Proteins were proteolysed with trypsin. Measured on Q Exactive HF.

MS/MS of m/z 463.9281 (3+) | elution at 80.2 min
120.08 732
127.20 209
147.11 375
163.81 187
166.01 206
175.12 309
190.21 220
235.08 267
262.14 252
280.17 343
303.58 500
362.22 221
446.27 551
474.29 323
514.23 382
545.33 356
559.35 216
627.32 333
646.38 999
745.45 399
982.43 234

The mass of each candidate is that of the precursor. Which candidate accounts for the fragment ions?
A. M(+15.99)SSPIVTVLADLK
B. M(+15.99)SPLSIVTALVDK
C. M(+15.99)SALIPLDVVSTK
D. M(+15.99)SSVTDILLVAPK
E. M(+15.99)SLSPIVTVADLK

Best fit: B

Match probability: 0.99
Fragment ions: [(147.11, "y1"), (262.14, "y2"), (474.29, "y4"), (545.33, "y5"), (646.38, "y6"), (745.45, "y7"), (235.08, "b2"), (514.23, "b5-H2O"), (627.32, "b6-H2O")]